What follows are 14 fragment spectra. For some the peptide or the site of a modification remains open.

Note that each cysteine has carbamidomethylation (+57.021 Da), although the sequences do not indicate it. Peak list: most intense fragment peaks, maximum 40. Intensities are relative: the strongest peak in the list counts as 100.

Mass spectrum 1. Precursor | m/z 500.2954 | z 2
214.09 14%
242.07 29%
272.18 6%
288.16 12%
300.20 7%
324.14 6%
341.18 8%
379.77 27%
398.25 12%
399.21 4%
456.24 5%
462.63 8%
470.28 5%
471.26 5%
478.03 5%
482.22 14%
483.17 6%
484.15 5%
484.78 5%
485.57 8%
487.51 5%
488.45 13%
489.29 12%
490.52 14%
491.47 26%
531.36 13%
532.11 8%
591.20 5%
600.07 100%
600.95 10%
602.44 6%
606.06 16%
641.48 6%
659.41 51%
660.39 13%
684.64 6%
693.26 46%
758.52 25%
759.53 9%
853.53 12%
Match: (fo)-GGVVGIKVDK (prob. 0.75) or something unlisted (prob. 0.25)
Fragment ions: 214.09 = a3 | 242.07 = b3 | 324.14 = b4-NH3 | 341.18 = b4 | 379.77 = y7++ | 398.25 = b5 | 399.21 = b5 iso1 | 471.26 = y4-H2O | 489.29 = y4 | 491.47 = precursor-H2O++ | 602.44 = y5 | 641.48 = y6-H2O | 659.41 = y6 | 660.39 = y6 iso1 | 758.52 = y7 | 759.53 = y7 iso1 | 853.53 = b9

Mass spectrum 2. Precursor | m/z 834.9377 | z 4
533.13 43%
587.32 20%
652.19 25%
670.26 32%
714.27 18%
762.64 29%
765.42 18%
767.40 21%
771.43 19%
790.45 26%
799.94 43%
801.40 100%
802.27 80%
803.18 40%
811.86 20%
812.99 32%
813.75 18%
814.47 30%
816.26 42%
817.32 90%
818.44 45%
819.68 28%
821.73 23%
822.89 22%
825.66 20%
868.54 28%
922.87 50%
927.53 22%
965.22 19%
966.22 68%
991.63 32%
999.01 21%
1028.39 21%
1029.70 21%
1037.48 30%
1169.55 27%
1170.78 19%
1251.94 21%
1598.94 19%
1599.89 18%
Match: none found

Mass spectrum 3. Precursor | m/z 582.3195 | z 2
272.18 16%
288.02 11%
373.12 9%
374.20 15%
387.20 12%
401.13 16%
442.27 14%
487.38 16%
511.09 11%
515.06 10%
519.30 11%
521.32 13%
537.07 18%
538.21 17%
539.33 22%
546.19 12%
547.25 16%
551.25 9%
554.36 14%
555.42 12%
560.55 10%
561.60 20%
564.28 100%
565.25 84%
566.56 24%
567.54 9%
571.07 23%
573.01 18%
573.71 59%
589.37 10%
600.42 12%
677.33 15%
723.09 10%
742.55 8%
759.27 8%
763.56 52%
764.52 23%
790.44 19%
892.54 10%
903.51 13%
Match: (fo)-SDGIYIINLK (prob. 0.85) or something unlisted (prob. 0.15)
Modified residues: formylation on the N-terminus | Elemental formula: C53H86N12O17 | Monoisotopic mass: 1162.6234 Da | Share of listed intensity explained: 45%
Fragment ions: 288.02 = b3 | 373.12 = a4 | 374.20 = y3 | 401.13 = b4 | 487.38 = y4 | 546.19 = b5-H2O | 564.28 = b5 | 573.71 = precursor-H2O++ | 600.42 = y5 | 677.33 = b6 | 763.56 = y6 | 764.52 = y6 iso1 | 790.44 = b7

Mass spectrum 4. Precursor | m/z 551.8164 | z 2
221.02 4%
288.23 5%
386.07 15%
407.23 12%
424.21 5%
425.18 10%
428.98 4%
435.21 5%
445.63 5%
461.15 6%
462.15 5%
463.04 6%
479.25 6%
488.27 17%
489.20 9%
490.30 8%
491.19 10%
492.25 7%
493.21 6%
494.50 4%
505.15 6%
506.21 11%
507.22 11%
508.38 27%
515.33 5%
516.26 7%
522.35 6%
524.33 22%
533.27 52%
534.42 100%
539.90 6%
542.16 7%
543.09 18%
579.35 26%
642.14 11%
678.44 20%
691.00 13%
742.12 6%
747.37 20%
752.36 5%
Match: (fo)-VPSLVGSFIR (prob. 0.85) or something unlisted (prob. 0.15)
Modified residues: formylation on the N-terminus | Elemental formula: C51H83N13O14 | Monoisotopic mass: 1101.6182 Da | Share of listed intensity explained: 29%
Fragment ions: 288.23 = y2 | 407.23 = b4-H2O | 425.18 = b4 | 435.21 = y3 | 488.27 = y9++ | 506.21 = b5-H2O | 522.35 = y4 | 524.33 = b5 | 543.09 = precursor-H2O++ | 579.35 = y5 | 678.44 = y6

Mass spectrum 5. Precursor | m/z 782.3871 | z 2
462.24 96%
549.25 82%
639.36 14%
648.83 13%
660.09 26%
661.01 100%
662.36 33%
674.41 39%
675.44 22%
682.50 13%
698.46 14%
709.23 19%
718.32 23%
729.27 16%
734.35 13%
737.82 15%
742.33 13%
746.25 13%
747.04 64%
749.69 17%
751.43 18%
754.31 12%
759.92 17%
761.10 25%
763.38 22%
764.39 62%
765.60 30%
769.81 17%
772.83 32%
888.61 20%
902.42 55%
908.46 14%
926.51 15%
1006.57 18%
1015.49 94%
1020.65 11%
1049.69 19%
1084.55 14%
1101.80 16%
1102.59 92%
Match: (fo)-GCALQCAILSPAFK (prob. 0.35) or something unlisted (prob. 0.65)
Fragment ions: 462.24 = y4 | 549.25 = y5 | 660.09 = y12++ | 662.36 = y6 | 718.32 = b6 | 902.42 = b8 | 1006.57 = y9 | 1015.49 = b9 | 1084.55 = b10-H2O | 1102.59 = b10

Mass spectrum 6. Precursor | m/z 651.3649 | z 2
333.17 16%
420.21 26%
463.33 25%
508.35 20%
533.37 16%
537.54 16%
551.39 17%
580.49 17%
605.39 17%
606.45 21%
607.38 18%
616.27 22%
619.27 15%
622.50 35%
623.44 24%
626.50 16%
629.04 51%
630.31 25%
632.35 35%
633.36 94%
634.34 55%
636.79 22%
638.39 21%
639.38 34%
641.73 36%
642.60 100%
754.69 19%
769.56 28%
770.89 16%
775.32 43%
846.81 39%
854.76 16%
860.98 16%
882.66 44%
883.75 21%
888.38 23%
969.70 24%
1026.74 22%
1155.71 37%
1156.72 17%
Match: (fo)-RLPLNFLSGEK (prob. 0.40) or something unlisted (prob. 0.60)
Fragment ions: 333.17 = y3 | 420.21 = y4 | 508.35 = b4 | 533.37 = y5 | 605.39 = b5-NH3 | 622.50 = b5 | 642.60 = precursor-H2O++ | 769.56 = b6 | 882.66 = b7 | 883.75 = b7 iso1 | 969.70 = b8 | 1026.74 = b9 | 1155.71 = b10 | 1156.72 = b10 iso1

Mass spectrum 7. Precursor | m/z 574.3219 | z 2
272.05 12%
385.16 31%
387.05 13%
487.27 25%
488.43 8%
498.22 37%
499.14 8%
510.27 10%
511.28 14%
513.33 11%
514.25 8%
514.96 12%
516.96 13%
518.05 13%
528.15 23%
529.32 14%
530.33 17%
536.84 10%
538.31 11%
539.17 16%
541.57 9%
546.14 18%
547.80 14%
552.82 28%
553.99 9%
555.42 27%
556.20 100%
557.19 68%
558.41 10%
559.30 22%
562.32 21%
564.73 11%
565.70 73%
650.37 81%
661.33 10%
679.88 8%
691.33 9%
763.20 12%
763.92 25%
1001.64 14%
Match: (fo)-DQLIYNLLK (prob. 0.85) or something unlisted (prob. 0.15)
Modified residues: formylation on the N-terminus | Elemental formula: C53H86N12O16 | Monoisotopic mass: 1146.6285 Da | Share of listed intensity explained: 34%
Fragment ions: 272.05 = b2 | 385.16 = b3 | 487.27 = y4 | 488.43 = y4 iso1 | 498.22 = b4 | 499.14 = b4 iso1 | 565.70 = precursor-H2O++ | 650.37 = y5 | 661.33 = b5 | 1001.64 = b8

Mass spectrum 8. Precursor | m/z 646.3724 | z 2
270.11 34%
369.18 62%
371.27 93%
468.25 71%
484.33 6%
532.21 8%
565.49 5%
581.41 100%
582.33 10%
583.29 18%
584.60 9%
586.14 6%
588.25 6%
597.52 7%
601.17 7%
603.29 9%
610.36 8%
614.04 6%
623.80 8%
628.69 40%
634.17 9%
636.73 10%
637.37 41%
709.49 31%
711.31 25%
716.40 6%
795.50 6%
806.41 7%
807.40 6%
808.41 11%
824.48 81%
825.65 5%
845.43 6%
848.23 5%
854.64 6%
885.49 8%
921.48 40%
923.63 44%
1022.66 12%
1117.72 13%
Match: (fo)-LQVVDQPLPVR (prob. 0.90)
Modified residues: formylation on the N-terminus | Elemental formula: C58H98N16O17 | Monoisotopic mass: 1290.7296 Da | Share of listed intensity explained: 80%
Fragment ions: 270.11 = b2 | 369.18 = b3 | 371.27 = y3 | 468.25 = b4 | 484.33 = y4 | 581.41 = y5 | 582.33 = y5 iso1 | 583.29 = b5 | 637.37 = precursor-H2O++ | 709.49 = y6 | 711.31 = b6 | 806.41 = y7-H2O | 808.41 = b7 | 824.48 = y7 | 825.65 = y7 iso1 | 921.48 = b8 | 923.63 = y8 | 1022.66 = y9 | 1117.72 = b10

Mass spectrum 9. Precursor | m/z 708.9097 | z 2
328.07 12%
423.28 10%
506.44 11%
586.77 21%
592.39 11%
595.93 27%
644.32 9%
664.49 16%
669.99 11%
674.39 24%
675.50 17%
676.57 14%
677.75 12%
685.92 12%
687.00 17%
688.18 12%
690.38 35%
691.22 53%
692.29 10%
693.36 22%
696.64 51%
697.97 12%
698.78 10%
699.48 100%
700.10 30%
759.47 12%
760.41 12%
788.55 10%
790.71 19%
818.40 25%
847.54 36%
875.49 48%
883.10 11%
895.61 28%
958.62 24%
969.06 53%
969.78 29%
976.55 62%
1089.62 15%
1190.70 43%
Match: IITLT(fo)GPTNAIFK (prob. 0.65) or IITLTGPT(fo)NAIFK (prob. 0.15) or something unlisted (prob. 0.20)
Fragment ions for the first candidate: 423.28 = b4-H2O | 592.39 = y5 | 595.93 = y11++ | 693.36 = y6 | 699.48 = precursor-H2O++ | 847.54 = y8 | 958.62 = y9-H2O | 976.55 = y9 | 1089.62 = y10 | 1190.70 = y11

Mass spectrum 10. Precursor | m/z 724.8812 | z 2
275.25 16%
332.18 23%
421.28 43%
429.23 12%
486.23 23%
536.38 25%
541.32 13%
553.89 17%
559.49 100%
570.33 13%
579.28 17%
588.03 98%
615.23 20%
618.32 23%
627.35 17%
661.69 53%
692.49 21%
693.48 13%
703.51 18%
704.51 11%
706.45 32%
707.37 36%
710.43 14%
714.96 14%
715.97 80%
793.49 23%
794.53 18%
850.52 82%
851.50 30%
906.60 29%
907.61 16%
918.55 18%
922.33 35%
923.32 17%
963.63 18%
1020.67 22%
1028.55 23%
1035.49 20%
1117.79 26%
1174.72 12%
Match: (fo)-VFGPGIEGKDVFR (prob. 0.90)
Modified residues: formylation on the N-terminus | Elemental formula: C67H101N17O19 | Monoisotopic mass: 1447.7460 Da | Share of listed intensity explained: 63%
Fragment ions: 275.25 = b2 | 332.18 = b3 | 421.28 = y3 | 429.23 = b4 | 486.23 = b5 | 536.38 = y4 | 559.49 = y10++ | 588.03 = y11++ | 661.69 = y12++ | 703.51 = y6-H2O | 710.43 = b7-H2O | 715.97 = precursor-H2O++ | 850.52 = y7 | 851.50 = y7 iso1 | 963.63 = y8 | 1020.67 = y9 | 1028.55 = b10 | 1117.79 = y10 | 1174.72 = y11

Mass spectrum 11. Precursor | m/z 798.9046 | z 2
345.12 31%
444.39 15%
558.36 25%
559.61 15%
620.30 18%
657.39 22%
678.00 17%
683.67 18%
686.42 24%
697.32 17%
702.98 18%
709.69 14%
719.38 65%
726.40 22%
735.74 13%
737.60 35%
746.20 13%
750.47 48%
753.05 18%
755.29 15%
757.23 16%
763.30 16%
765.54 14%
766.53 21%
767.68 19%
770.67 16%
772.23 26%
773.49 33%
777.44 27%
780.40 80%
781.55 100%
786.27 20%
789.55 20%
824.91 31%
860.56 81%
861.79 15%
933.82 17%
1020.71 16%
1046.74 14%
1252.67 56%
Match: (fo)-FLFDSVSSQNVGLR (prob. 0.85) or something unlisted (prob. 0.15)
Modified residues: formylation on the N-terminus | Elemental formula: C71H109N19O23 | Monoisotopic mass: 1595.7944 Da | Share of listed intensity explained: 36%
Fragment ions: 345.12 = y3 | 444.39 = y4 | 558.36 = y5 | 620.30 = b5-H2O | 686.42 = y6 | 719.38 = b6-H2O | 737.60 = b6 | 773.49 = y7 | 860.56 = y8 | 1046.74 = y10 | 1252.67 = b11

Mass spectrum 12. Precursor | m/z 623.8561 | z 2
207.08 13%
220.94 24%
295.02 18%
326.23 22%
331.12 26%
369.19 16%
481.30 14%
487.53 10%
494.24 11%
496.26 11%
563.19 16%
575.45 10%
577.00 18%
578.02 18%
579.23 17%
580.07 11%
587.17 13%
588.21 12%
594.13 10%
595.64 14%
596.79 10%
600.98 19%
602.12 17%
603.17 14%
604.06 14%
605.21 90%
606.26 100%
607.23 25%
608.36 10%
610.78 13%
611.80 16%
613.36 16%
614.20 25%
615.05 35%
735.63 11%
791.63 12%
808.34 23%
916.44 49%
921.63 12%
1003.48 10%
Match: (fo)-LLALNSLYSPK (prob. 0.90)
Modified residues: formylation on the N-terminus | Elemental formula: C58H95N13O17 | Monoisotopic mass: 1245.6969 Da | Share of listed intensity explained: 21%
Fragment ions: 326.23 = b3 | 331.12 = y3 | 494.24 = y4 | 615.05 = precursor-H2O++ | 808.34 = y7 | 916.44 = b8 | 1003.48 = b9

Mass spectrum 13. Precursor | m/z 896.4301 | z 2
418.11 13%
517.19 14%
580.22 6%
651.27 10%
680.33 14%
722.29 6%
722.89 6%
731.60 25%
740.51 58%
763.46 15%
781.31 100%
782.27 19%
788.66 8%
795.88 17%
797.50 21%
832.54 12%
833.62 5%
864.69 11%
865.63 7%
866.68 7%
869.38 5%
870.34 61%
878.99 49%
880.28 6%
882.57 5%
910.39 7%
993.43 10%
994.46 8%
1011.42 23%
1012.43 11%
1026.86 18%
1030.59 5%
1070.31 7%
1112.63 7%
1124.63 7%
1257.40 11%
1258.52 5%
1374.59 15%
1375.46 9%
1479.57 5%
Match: (fo)-VANPSGNLTETYVQDR (prob. 0.85) or something unlisted (prob. 0.15)
Modified residues: formylation on the N-terminus | Elemental formula: C75H118N22O29 | Monoisotopic mass: 1790.8435 Da | Share of listed intensity explained: 53%
Fragment ions: 418.11 = y3 | 517.19 = y4 | 651.27 = b7-NH3 | 680.33 = y5 | 740.51 = y13++ | 763.46 = b8-H2O or y6-H2O | 781.31 = y6 or b8 | 797.50 = y14++ | 882.57 = b9 | 910.39 = y7 | 993.43 = b10-H2O or y8-H2O | 1011.42 = y8 or b10 | 1112.63 = b11 | 1124.63 = y9 | 1257.40 = b12-H2O | 1374.59 = b13 | 1375.46 = b13 iso1 | 1479.57 = y13

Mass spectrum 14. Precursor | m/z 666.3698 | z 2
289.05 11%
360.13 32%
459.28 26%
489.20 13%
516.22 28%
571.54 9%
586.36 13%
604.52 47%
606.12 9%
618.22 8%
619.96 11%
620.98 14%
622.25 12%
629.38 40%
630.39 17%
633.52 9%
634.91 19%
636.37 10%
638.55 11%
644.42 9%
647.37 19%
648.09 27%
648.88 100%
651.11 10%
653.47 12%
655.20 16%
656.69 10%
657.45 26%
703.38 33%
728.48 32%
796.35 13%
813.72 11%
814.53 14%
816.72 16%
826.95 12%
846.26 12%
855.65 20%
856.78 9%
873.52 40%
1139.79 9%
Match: (fo)-FLAVGLVDNTVR (prob. 0.90)
Modified residues: formylation on the N-terminus | Elemental formula: C60H98N16O18 | Monoisotopic mass: 1330.7245 Da | Share of listed intensity explained: 46%
Fragment ions: 289.05 = b2 | 360.13 = b3 | 459.28 = b4 | 489.20 = y4 | 516.22 = b5 | 586.36 = y5-H2O | 604.52 = y5 | 629.38 = b6 | 630.39 = b6 iso1 | 657.45 = precursor-H2O++ | 703.38 = y6 | 728.48 = b7 | 873.52 = y8

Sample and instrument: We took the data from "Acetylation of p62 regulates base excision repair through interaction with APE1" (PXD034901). The sample is from Homo sapiens. Experimental condition: material: cells; genotype: Flag-p62 K264Q (acetylation-mimic) expression; treatment: pull-down bait Flag-p62-K264Q; extract: Flag-M2 affinity purification. Enzyme used for proteolysis: trypsin. Fragmentation was carried out by CID, with LTQ Orbitrap Elite as the instrument. Fragment masses are of low resolution, good to about 0.5 m/z.